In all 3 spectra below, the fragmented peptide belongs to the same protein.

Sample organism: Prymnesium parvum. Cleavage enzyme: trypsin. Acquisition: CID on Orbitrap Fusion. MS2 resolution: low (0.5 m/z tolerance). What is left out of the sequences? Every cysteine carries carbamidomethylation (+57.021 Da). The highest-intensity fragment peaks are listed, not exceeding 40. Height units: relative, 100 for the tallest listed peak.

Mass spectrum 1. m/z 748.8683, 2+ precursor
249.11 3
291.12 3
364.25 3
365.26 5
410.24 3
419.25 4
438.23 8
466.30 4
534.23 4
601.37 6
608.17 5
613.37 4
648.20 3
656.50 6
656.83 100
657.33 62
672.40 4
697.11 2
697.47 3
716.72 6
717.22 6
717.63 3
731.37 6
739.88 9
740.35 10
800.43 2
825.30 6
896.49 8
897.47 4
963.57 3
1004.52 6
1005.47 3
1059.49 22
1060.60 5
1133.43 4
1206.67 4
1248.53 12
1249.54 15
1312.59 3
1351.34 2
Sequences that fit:
#1 ALPGVYAQYDQSGK [99%]
Peak assignments: 291.12 = y3 | 419.25 = y4 | 534.23 = y5 | 697.47 = y6 | 825.30 = y7 | 896.49 = y8 | 1059.49 = y9 | 1312.59 = y12 | 656.83 = y12^2+ | 438.23 = b5 | 601.37 = b6 | 672.40 = b7 | 800.43 = b8 | 963.57 = b9 | 1206.67 = b11 | 410.24 = a5 | 739.88 = precursor-H2O^2+ | 897.47 = y8 isotope

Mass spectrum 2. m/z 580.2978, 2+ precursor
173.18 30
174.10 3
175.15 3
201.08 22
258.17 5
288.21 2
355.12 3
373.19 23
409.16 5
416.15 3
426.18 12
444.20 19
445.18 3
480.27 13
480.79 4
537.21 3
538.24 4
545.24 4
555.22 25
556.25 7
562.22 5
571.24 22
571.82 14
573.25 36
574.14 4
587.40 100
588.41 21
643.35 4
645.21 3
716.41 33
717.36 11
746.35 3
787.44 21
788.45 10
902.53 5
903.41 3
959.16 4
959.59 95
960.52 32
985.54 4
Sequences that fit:
#1 SIGDAEPTTLR [99%]
Peak assignments: 175.15 = y1 | 288.21 = y2 | 587.40 = y5 | 716.41 = y6 | 787.44 = y7 | 902.53 = y8 | 959.59 = y9 | 480.27 = y9^2+ | 201.08 = b2 | 258.17 = b3 | 373.19 = b4 | 444.20 = b5 | 573.25 = b6 | 985.54 = b10 | 355.12 = b4-H2O | 426.18 = b5-H2O | 555.22 = b6-H2O | 173.18 = a2 | 416.15 = a5 | 545.24 = a6 | 571.24 = precursor-H2O^2+ | 445.18 = b5 isotope | 574.14 = b6 isotope | 588.41 = y5 isotope | 717.36 = y6 isotope | 788.45 = y7 isotope | 903.41 = y8 isotope | 960.52 = y9 isotope

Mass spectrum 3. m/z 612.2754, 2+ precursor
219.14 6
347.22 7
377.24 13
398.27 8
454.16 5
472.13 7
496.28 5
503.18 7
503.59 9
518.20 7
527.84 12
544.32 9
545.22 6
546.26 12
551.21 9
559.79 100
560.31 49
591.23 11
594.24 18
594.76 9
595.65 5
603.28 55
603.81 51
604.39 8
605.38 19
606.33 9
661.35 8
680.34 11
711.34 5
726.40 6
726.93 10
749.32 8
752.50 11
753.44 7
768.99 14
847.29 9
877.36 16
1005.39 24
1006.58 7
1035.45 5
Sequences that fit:
#1 QFEADSAQQLS [99%]
Peak assignments: 219.14 = y2 | 347.22 = y3 | 546.26 = y5 | 591.23 = b5 | 749.32 = b7 | 877.36 = b8 | 1005.39 = b9 | 661.35 = b6-NH3 | 377.24 = a3 | 603.28 = precursor-H2O^2+ | 1006.58 = b9 isotope

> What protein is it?
RmlD-like substrate binding domain-containing protein (AB1Y20_014353, A0AB34IG50).

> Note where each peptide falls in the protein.
SIGDAEPTTLR (199-209), ALPGVYAQYDQSGK (317-330), QFEADSAQQLS (697-707).

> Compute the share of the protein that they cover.
The covered part amounts to 36 of 707 residues (5%).